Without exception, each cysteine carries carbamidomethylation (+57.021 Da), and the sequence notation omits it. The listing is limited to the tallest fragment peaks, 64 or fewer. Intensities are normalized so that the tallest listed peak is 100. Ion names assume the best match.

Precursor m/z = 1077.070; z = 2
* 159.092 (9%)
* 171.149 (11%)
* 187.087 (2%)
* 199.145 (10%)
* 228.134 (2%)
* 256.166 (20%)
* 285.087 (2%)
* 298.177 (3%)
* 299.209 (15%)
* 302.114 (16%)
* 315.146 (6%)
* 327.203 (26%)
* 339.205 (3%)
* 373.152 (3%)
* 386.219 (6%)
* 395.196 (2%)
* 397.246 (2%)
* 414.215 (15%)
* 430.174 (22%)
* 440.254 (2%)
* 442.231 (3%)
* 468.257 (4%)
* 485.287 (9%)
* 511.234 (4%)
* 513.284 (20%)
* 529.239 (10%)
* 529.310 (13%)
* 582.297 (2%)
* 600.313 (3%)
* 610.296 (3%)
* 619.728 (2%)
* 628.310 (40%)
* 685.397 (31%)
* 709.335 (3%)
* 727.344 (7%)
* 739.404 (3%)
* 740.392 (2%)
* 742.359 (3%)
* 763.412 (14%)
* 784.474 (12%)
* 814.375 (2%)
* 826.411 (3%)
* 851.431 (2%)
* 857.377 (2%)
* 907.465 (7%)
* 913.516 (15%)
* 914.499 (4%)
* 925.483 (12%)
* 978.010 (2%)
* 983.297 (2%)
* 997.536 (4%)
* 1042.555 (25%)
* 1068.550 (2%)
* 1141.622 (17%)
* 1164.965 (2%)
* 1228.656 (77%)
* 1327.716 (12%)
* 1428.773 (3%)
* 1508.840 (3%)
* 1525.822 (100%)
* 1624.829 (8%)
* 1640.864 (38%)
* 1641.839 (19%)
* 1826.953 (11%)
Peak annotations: 685.397 (y6), 784.474 (y7), 913.516 (y8), 1042.555 (y9), 1141.622 (y10), 1228.656 (y11), 1327.716 (y12), 1428.773 (y13), 1525.822 (y14), 763.412 (y14(2+)), 1640.864 (y15), 1826.953 (y16), 978.010 (y18(2+)), 199.145 (b2), 256.166 (b3), 327.203 (b4), 513.284 (b5), 628.310 (b6), 826.411 (b8), 925.483 (b9), 1624.829 (b15), 610.296 (b6-18), 907.465 (b9-18), 171.149 (a2), 299.209 (a4), 485.287 (a5), 600.313 (a6), 1068.550 (precursor-17(2+)), 228.134 (internal-VGA), 298.177 (internal-PTV), 302.114 (internal-WD), 315.146 (internal-GAW), 339.205 (internal-PQI), 373.152 (internal-AWD), 414.215 (internal-VGAW), 430.174 (internal-GAWD), 440.254 (internal-PQIT), 159.092 (immonium W)
Candidate: VVGAWDPTVSVEEVRPQITA, 99%
Modified residues: none | Elemental formula: C96H153N25O31 | Calculated mass: 2152.1164 Da | Matched intensity: 85% | Cleavages seen: 14 of 19 | Protein match: Glutathione peroxidase 7 (GPX7, Q96SL4) | Protein positions: 155-174 | Protein's organism: Homo sapiens | Measured neutral mass: 2152.125 Da | Stretches of unproven order: P16-A20

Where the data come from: The sample material stems from Homo sapiens. Ions fragmented via HCD.